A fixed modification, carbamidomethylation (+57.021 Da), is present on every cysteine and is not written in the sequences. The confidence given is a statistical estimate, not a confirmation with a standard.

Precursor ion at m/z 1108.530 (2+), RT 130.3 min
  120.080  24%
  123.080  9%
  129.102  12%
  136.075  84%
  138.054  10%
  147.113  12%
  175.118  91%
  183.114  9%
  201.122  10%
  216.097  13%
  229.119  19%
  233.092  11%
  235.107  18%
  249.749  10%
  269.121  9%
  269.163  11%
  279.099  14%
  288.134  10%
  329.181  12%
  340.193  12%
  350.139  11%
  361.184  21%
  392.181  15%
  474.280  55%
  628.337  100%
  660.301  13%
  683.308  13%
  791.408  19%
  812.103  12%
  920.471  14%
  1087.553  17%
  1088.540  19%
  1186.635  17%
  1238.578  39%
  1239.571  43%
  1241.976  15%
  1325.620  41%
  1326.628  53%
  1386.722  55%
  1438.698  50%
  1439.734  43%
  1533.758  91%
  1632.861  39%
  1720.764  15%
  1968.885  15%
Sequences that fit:
1) YDASFVFAEVNADVVDWIR - firm
Calculated monoisotopic mass: 2215.0586 Da
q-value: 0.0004
Protein match: Protein-glutamine gamma-glutamyltransferase 2 (Tgm2, Q9WVJ6)
Location: 388-406
Species: Rattus norvegicus
Order not shown by the fragments: Y1-D2, S4-F5, A8-E9, N11-D16, W17-I18
Peak assignments: 175.118 y1 | 474.280 y3 | 1087.553 y9 | 1186.635 y10 | 1386.722 y12 | 1533.758 y13 | 1632.861 y14 | 279.099 b2 | 350.139 b3 | 683.308 b6 | 229.119 int EV | 235.107 int SF | 120.080 immonium F | 136.075 immonium Y

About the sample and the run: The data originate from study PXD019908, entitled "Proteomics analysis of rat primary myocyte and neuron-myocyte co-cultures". The biological source of the sample is Rattus norvegicus. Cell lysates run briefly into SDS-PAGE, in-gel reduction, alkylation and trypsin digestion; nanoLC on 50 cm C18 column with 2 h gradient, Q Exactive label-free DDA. For digestion, trypsin was used. The mass spectrometer used for acquisition was Q Exactive.